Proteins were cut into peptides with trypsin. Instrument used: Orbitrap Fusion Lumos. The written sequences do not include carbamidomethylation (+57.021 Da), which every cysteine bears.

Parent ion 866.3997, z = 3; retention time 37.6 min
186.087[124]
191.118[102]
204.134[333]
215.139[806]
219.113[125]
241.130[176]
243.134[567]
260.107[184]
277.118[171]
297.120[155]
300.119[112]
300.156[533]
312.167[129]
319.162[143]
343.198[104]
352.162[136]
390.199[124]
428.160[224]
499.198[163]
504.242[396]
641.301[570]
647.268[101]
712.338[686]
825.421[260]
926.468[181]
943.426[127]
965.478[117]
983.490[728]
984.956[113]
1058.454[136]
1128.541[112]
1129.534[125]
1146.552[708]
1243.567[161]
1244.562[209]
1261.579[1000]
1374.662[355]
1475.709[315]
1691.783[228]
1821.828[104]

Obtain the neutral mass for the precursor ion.
It is 2596.177 Da, since (m/z − 1.00728) × 3 gives that value.

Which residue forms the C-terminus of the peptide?
K, that is, lysine.

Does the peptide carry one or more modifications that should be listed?
No modification to report.

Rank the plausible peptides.
  IEGAGMAFESETIDYGTIAHNADGK (prob. 99%)

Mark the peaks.
NA internal 186.087, AF-CO internal 191.118, y2 204.134, a2 215.139, AF internal 219.113, b2 243.134, AGM internal 260.107, FE internal 277.118, b3 300.156, y3 319.162, GTIA internal 343.198, y4 390.199, y5 504.242, y6 641.301, y7 712.338, y8 825.421, y9 926.468, y10-H2O 965.478, y10 983.490, y11-H2O 1128.541, y11-NH3 1129.534, y11 1146.552, y12-H2O 1243.567, y12-NH3 1244.562, y12 1261.579, y13 1374.662, y14 1475.709, y16 1691.783

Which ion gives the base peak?
The ion at m/z 1261.579 is y12, corresponding to the last 12 residues (DYGTIAHNADGK), charge 1+.

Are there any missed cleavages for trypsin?
Zero.